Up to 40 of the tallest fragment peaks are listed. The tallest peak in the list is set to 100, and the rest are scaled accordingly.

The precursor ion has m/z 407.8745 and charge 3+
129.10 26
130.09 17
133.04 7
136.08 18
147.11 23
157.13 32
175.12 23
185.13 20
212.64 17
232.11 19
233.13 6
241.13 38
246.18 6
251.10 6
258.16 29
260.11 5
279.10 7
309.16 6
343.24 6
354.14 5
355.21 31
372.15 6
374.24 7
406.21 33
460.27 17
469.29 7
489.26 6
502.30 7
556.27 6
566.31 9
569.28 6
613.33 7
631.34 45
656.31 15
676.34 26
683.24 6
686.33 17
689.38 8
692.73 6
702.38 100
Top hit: TRPPNSYC[Carbamidomethyl]VK
Chance of being right: 99%
Mods: carbamidomethylation on C8
Formula: C52H84N16O16S
Calculated mass: 1220.5972 Da
Matched intensity: 39%
Precursor neutral mass: 1220.602 Da
Assignments: {"129.10": "y1-H2O+", "130.09": "y1-NH3+", "133.04": "imm(C(cam))", "136.08": "imm(Y)", "147.11": "y1+", "241.13": "b2-NH3+", "246.18": "y2+", "258.16": "b2+", "309.16": "int. PPN", "355.21": "b3+", "406.21": "y3+", "566.31": "b5+", "569.28": "y4+", "656.31": "y5+"}

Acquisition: Species of origin: Arabidopsis thaliana. The digesting enzyme was trypsin. The instrument was Q Exactive.